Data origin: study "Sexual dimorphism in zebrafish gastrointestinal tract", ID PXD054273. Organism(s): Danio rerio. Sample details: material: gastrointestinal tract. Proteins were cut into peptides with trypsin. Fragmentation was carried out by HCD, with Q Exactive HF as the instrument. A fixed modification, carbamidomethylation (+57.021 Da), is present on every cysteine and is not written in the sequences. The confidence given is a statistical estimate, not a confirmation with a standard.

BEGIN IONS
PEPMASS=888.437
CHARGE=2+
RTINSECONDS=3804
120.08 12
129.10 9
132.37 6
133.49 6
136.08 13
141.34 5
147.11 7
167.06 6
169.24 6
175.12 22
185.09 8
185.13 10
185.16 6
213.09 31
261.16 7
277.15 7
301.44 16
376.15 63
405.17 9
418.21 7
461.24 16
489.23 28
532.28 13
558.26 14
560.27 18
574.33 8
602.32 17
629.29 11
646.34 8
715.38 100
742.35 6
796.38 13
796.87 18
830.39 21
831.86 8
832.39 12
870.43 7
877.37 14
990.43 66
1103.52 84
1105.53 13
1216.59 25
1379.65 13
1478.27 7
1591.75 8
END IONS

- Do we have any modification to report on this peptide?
  No reportable modification.

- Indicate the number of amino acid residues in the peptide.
  The peptide has 15 residues.

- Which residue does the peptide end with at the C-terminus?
  Arginine, i.e. R.

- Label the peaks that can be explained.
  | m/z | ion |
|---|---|
| 175.12 | y1 |
| 418.21 | y3 |
| 715.38 | y6 |
| 830.39 | y7 |
| 990.43 | y8 |
| 1103.52 | y9 |
| 1216.59 | y10 |
| 1379.65 | y11 |
| 1591.75 | y13 |
| 796.38 | y13(2+) |
| 185.13 | b2 |
| 560.27 | b5 |
| 532.28 | a5 |
| 185.09 | int PS |
| 213.09 | int PD |
| 277.15 | int YI |
| 376.15 | int PDY |
| 489.23 | int PDYI |
| 602.32 | int PDYIL |
| 136.08 | imm Y |

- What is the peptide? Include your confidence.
  IAPDYILCDPSIQDR [99%]